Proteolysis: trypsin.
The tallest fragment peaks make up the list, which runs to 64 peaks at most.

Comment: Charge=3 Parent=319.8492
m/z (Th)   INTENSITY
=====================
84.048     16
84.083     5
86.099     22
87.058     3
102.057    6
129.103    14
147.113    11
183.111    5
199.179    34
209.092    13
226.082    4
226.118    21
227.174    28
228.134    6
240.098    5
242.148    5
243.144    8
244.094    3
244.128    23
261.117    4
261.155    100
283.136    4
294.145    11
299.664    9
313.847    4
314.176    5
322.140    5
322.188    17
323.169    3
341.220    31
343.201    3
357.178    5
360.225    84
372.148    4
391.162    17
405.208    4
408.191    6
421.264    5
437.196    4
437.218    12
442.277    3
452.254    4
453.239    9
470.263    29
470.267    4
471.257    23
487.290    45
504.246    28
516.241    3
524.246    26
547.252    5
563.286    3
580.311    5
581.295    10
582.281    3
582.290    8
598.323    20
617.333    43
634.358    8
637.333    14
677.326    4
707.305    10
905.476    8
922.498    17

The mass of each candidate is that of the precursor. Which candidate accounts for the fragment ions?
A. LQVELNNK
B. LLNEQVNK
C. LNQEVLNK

LLNEQVNK, listed as B. Counting the matched b and y ions gives 6 for A, 8 for B and 3 for C.

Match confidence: very high
Ion assignments: 102.057 -> immonium E, 129.103 -> y1-H2O+, 147.113 -> y1+, 199.179 -> a2+, 226.082 -> int NE-H2O, 227.174 -> b2+, 228.134 -> int LN, 243.144 -> y2-H2O+, 244.094 -> int NE, 244.128 -> y2-NH3+, 261.155 -> y2+, 313.847 -> parent-H2O+++, 314.176 -> parent-NH3+++, 341.220 -> b3+, 343.201 -> y3-NH3+, 357.178 -> int LNE, 360.225 -> y3+, 452.254 -> b4-H2O+, 453.239 -> b4-NH3+, 470.263 -> b4+, 471.257 -> y4-NH3+, 580.311 -> b5-H2O+, 581.295 -> b5-NH3+, 598.323 -> b5+, 617.333 -> y5+